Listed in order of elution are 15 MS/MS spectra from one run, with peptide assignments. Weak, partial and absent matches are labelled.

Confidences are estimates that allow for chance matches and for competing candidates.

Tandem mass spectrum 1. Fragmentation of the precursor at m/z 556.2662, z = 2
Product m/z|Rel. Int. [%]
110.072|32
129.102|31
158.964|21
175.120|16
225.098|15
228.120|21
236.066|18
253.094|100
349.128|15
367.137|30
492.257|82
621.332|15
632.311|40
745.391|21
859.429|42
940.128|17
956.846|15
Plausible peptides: {"DHNITNNQR": "90%"}
Molecular formula: C43H70N18O17
Calculated mass: 1110.5166 Da
Observed mass: 1110.518 Da
Peak annotations: 175.120 y(1), 632.311 y(5), 745.391 y(6), 859.429 y(7), 253.094 b(2), 367.137 b(3), 349.128 b(3)-H2O, 225.098 a(2), 110.072 immonium H

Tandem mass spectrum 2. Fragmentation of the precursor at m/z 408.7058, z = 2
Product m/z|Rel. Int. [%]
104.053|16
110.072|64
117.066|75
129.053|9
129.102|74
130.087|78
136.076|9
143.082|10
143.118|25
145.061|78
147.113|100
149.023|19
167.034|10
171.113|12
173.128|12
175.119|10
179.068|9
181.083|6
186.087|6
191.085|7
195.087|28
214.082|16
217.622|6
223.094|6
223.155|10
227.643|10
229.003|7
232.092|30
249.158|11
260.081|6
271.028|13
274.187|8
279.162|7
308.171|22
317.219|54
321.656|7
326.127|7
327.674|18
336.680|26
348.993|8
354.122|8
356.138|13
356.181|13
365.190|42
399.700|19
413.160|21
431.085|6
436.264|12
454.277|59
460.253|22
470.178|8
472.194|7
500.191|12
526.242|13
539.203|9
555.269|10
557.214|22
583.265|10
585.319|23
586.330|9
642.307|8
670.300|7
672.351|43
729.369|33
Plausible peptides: {"SGSMHGIK": "99%"}
Molecular formula: C33H57N11O11S
Calculated mass: 815.3960 Da
From protein: Inter-alpha-trypsin inhibitor heavy chain H3 (LOC106582936, A0A1S3P3C3)
Position in protein: 302-309
Observed mass: 815.397 Da
Peak annotations: 147.113 y(1), 317.219 y(3), 454.277 y(4), 227.643 y(4)++, 585.319 y(5), 672.351 y(6), 336.680 y(6)++, 729.369 y(7), 365.190 y(7)++, 145.061 b(2), 232.092 b(3), 500.191 b(5), 557.214 b(6), 670.300 b(7), 129.102 y(1)-H2O, 130.087 y(1)-NH3, 436.264 y(4)-H2O, 327.674 y(6)-H2O++, 356.181 y(7)-H2O++, 214.082 b(3)-H2O, 539.203 b(6)-H2O, 117.066 a(2), 642.307 a(7), 399.700 precursor-H2O++, 143.118 internal-GI-CO, 171.113 internal-GI, 195.087 internal-HG, 308.171 internal-HGI, 326.127 internal-MHG, 356.138 internal-SMH, 413.160 internal-GSMH, 104.053 immonium M, 110.072 immonium H

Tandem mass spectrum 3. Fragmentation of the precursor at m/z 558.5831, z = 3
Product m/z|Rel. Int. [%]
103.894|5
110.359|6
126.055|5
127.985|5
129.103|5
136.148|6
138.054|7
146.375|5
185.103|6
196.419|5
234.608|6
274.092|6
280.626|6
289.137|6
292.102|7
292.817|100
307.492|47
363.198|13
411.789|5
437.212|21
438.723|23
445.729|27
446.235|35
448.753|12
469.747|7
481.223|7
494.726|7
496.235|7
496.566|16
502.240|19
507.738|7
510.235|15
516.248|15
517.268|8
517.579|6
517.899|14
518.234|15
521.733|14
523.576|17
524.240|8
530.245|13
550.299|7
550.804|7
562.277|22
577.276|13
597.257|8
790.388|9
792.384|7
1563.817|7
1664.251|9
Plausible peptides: unknown
Observed mass: 1672.727 Da

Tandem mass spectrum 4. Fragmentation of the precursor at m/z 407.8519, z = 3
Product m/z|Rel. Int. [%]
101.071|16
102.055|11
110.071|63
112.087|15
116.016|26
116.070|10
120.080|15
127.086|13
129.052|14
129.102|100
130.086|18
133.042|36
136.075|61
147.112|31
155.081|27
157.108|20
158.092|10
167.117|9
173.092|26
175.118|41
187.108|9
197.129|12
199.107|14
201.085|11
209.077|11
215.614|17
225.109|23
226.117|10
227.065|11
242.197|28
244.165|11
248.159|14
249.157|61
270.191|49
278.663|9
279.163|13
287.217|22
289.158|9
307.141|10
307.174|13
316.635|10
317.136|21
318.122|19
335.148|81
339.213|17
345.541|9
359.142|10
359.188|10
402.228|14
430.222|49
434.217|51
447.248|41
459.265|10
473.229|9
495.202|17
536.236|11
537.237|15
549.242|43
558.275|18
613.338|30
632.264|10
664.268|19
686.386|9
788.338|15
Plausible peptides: {"RLC(+57.02)QDDVC(+57.02)R": "99%"}
Molecular formula: C46H80N18O17S2
Calculated mass: 1220.5390 Da
Observed mass: 1220.534 Da
Peak annotations: 175.118 y(1), 335.148 y(2), 434.217 y(3), 549.242 y(4), 664.268 y(5), 270.191 b(2), 430.222 b(3), 215.614 b(3)++, 558.275 b(4), 788.338 b(6), 157.108 y(1)-H2O, 158.092 y(1)-NH3, 317.136 y(2)-H2O, 318.122 y(2)-NH3, 127.086 b(2)-NH3++, 242.197 a(2), 402.228 a(3), 101.071 immonium Q, 112.087 immonium R-NH3, 133.042 immonium C(cam)

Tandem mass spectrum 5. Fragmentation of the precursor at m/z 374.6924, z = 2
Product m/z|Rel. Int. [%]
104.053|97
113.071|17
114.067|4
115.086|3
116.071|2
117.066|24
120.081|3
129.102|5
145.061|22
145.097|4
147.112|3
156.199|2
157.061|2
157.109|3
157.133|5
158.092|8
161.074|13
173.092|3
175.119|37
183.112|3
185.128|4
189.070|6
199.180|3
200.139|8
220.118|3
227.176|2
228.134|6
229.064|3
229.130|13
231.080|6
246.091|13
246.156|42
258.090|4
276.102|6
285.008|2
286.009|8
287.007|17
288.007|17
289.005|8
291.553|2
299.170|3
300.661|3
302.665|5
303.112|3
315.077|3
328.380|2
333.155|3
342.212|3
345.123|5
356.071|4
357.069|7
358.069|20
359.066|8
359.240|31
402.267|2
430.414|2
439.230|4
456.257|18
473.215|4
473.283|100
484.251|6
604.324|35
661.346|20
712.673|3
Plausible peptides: {"SGMNIAR": "99%"}
Molecular formula: C29H53N11O10S
Calculated mass: 747.3698 Da
Observed mass: 747.370 Da
Peak annotations: 175.119 y(1), 246.156 y(2), 359.240 y(3), 473.283 y(4), 604.324 y(5), 302.665 y(5)++, 661.346 y(6), 145.061 b(2), 276.102 b(3), 157.109 y(1)-H2O, 158.092 y(1)-NH3, 229.130 y(2)-NH3, 342.212 y(3)-NH3, 456.257 y(4)-NH3, 258.090 b(3)-H2O, 117.066 a(2), 157.133 internal-IA-CO, 161.074 internal-GM-CO, 185.128 internal-IA, 189.070 internal-GM, 200.139 internal-NI-CO, 228.134 internal-NI, 246.091 internal-MN, 299.170 internal-NIA, 303.112 internal-GMN, 104.053 immonium M

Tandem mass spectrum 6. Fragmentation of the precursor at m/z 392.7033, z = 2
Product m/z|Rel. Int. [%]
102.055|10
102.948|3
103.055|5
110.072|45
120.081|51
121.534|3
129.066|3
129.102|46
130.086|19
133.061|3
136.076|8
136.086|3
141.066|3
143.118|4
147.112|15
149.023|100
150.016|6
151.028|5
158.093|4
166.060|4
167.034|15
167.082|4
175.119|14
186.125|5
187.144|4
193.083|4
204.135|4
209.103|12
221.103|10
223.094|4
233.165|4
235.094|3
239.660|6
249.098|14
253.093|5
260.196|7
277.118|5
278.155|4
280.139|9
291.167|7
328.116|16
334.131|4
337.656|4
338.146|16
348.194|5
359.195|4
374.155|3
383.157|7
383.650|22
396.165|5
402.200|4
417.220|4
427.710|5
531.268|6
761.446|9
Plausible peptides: no confident match
Observed mass: 783.392 Da

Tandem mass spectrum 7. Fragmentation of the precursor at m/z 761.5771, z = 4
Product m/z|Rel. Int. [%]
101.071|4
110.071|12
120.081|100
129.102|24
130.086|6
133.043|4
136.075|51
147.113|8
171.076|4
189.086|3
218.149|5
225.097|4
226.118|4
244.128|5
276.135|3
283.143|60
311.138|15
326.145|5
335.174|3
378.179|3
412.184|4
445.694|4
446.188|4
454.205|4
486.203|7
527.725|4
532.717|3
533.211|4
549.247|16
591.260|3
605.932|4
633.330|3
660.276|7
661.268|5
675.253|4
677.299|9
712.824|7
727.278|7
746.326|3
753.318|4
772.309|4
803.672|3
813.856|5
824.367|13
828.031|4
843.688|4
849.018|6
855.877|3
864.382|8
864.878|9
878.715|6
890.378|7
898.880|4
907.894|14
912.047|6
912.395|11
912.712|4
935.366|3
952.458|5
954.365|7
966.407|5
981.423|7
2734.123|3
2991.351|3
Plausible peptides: {"FYTSHNGM(+15.99)QFSTSDKDNDKFQGNC(+57.02)AK": "99%"}
Molecular formula: C128H187N37O46S2
Calculated mass: 3042.2872 Da
From protein: Fibrinogen gamma chain (fgg, A0A1S3RF10)
Position in protein: 322-347
Observed mass: 3042.279 Da
Peak annotations: 147.113 y(1), 218.149 y(2), 378.179 y(3), 549.247 y(5), 677.299 y(6), 824.367 y(7), 952.458 y(8), 591.260 y(10)++, 712.824 y(12)++, 813.856 y(14)++, 864.382 y(15)++, 907.894 y(16)++, 981.423 y(17)++, 746.326 y(19)+++, 849.018 y(22)+++, 311.138 b(2), 412.184 b(3), 954.365 b(8), 966.407 b(25)+++, 129.102 y(1)-H2O, 130.086 y(1)-NH3, 660.276 y(6)-NH3, 855.877 y(15)-NH3++, 898.880 y(16)-H2O++, 890.378 b(8)-CH4SO, 532.717 b(9)-H2O++, 533.211 b(9)-NH3++, 283.143 a(2), 171.076 internal-TS-H2O, 189.086 internal-TS, 225.097 internal-SH, 244.128 internal-DK, 276.135 internal-QF, 326.145 internal-TSH, 446.188 internal-SDKD, 101.071 immonium Q, 110.071 immonium H, 120.081 immonium F, 133.043 immonium C(cam), 136.075 immonium Y, 864.878 y(15)++ isotope

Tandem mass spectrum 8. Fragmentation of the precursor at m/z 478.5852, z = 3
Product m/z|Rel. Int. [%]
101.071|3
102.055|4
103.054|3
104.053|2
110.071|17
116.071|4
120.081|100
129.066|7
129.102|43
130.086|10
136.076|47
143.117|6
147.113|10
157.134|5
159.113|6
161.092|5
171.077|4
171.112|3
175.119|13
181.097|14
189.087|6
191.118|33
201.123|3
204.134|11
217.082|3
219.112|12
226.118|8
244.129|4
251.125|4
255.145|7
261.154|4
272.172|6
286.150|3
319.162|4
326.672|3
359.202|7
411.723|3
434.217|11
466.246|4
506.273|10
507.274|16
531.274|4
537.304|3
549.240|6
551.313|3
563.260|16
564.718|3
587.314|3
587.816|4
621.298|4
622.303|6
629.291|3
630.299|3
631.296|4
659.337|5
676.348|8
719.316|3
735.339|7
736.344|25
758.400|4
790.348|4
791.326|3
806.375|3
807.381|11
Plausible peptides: {"TSVKDQVIEMQR": "90%"}
Molecular formula: C59H104N18O21S
Calculated mass: 1432.7344 Da
From protein: Fibrinogen alpha chain isoform X1 (fga, A0A1S3SBW9)
Position in protein: 154-165
Observed mass: 1432.734 Da
Peak annotations: 175.119 y(1), 434.217 y(3), 563.260 y(4), 676.348 y(5), 189.087 b(2), 531.274 b(5), 659.337 b(6), 758.400 b(7), 286.150 y(2)-NH3, 171.077 b(2)-H2O, 161.092 a(2), 101.071 immonium Q, 102.055 immonium E, 104.053 immonium M

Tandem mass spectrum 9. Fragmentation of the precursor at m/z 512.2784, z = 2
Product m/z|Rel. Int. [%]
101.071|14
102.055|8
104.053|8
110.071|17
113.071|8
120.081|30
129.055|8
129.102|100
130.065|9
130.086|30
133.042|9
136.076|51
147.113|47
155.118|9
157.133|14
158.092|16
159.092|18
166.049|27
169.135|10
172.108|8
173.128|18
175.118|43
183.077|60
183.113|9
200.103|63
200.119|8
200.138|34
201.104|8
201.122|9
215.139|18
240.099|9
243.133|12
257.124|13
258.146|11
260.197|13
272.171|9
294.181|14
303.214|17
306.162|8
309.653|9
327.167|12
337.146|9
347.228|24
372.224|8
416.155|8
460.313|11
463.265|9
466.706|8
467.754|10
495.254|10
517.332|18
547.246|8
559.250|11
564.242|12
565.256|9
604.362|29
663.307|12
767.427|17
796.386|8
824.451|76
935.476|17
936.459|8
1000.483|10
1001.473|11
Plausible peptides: {"AQGYSGLSIK": "99%"}
Molecular formula: C45H74N12O15
Calculated mass: 1022.5397 Da
Observed mass: 1022.542 Da
Peak annotations: 147.113 y(1), 260.197 y(2), 347.228 y(3), 460.313 y(4), 517.332 y(5), 604.362 y(6), 767.427 y(7), 824.451 y(8), 200.103 b(2), 257.124 b(3), 564.242 b(6), 129.102 y(1)-H2O, 130.086 y(1)-NH3, 935.476 y(9)-NH3, 467.754 y(9)-H2O++, 183.077 b(2)-NH3, 240.099 b(3)-NH3, 172.108 a(2), 173.128 internal-LS-CO, 183.113 internal-LS-H2O, 201.122 internal-LS, 258.146 internal-SGL, 101.071 immonium Q, 136.076 immonium Y, 201.104 b(2) isotope

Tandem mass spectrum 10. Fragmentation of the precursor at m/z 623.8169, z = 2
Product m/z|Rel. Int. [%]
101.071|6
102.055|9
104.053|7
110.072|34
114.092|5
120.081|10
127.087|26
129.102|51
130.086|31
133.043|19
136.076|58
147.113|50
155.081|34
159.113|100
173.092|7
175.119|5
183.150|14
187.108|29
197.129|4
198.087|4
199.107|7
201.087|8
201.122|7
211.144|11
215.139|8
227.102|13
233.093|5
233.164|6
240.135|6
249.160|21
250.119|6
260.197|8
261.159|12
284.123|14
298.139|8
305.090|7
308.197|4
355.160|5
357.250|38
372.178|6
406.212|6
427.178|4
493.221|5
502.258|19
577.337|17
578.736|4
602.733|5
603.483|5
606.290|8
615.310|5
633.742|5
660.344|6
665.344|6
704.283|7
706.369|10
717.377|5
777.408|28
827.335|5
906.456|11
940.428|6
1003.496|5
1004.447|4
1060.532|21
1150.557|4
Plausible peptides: no confident match
Observed mass: 1245.619 Da

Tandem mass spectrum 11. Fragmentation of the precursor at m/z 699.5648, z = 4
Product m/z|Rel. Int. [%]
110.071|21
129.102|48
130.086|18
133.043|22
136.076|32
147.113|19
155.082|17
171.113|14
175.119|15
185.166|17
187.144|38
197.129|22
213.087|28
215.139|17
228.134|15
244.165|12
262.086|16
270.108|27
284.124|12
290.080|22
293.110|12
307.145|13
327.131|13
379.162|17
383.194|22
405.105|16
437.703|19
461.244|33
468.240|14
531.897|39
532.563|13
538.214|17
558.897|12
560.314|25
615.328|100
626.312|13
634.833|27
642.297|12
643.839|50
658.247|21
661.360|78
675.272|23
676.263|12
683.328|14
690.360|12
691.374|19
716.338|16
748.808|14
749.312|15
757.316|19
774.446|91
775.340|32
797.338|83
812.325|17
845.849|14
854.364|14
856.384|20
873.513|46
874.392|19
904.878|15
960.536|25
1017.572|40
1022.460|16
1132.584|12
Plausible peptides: {"C(+57.02)EDGLTVVLTNPGEC(+57.02)QPIHHC(+57.02)AC(+57.02)K": "99%"}
Molecular formula: C114H183N35O39S4
Calculated mass: 2794.2295 Da
From protein: von Willebrand factor (vwf, A0ABM3CDC4)
Position in protein: 2416-2439
Observed mass: 2794.230 Da
Peak annotations: 147.113 y(1), 307.145 y(2), 538.214 y(4), 675.272 y(5), 812.325 y(6), 1022.460 y(8), 748.808 y(12)++, 797.338 y(13)++, 531.897 y(13)+++, 854.364 y(14)++, 904.878 y(15)++, 290.080 b(2), 405.105 b(3), 676.263 b(6), 775.340 b(7), 874.392 b(8), 129.102 y(1)-H2O, 130.086 y(1)-NH3, 845.849 y(14)-NH3++, 658.247 b(6)-H2O, 757.316 b(7)-H2O, 856.384 b(8)-H2O, 133.043 a(1), 262.086 a(2), 284.124 internal-PGE, 110.071 immonium H, 749.312 y(12)++ isotope

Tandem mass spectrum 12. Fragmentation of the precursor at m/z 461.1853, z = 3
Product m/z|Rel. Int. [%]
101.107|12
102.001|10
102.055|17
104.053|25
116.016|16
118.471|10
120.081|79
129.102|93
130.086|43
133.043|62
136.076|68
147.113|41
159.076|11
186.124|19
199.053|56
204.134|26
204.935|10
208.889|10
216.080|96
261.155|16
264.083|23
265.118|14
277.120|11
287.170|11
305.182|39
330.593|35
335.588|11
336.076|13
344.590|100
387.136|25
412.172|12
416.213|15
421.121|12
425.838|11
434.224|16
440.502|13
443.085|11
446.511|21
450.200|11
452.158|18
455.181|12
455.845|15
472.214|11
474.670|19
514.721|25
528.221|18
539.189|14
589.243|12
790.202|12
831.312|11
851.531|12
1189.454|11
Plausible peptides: no reliable match
Observed mass: 1380.534 Da

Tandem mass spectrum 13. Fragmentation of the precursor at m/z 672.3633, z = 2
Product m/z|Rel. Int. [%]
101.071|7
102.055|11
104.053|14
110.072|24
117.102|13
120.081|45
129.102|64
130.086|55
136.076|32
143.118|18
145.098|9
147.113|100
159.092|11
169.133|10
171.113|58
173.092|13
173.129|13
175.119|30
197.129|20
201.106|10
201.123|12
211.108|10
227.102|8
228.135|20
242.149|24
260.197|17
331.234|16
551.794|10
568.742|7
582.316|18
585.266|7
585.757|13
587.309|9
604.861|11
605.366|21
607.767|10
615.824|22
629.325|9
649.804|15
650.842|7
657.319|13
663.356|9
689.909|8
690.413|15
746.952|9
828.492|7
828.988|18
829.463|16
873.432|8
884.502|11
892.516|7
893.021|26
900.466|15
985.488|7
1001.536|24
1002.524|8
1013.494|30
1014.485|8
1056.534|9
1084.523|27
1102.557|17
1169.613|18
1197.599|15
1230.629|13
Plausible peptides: none found
Observed mass: 1342.712 Da

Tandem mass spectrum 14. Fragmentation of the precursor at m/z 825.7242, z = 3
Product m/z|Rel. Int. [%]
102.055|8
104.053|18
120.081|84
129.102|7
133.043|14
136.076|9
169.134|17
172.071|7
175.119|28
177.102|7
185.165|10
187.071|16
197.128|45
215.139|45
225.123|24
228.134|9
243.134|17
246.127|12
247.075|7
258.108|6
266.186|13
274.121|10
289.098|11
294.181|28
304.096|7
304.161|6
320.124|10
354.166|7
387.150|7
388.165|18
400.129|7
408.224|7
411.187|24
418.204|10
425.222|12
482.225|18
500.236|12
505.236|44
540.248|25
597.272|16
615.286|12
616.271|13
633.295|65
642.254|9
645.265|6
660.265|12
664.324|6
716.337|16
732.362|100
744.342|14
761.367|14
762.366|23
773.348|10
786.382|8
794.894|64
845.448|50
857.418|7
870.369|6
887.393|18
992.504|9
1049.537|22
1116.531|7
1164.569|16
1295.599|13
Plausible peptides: unidentified
Observed mass: 2474.151 Da

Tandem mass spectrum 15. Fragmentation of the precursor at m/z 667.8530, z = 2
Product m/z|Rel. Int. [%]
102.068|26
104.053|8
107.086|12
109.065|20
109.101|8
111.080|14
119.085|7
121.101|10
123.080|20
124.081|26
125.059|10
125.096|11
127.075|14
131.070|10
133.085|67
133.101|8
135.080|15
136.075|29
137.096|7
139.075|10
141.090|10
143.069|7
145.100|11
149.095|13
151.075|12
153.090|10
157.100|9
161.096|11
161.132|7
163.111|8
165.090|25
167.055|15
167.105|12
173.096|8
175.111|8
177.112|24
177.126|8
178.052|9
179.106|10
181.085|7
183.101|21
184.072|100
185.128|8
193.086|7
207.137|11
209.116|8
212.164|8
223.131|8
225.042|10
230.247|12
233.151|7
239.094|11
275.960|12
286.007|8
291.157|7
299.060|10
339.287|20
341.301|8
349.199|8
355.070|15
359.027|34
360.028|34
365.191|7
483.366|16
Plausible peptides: none found
Observed mass: 1333.691 Da

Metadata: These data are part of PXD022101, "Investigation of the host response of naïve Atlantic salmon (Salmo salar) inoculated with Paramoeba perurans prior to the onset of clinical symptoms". The sample comes from Salmo salar. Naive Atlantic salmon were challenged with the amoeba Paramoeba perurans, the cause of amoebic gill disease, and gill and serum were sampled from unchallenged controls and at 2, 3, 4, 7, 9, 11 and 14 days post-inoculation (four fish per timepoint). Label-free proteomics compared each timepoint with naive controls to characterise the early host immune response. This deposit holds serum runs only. The sample: material: blood serum. The enzyme used for digestion was trypsin. How were the spectra acquired? On Q Exactive, using HCD.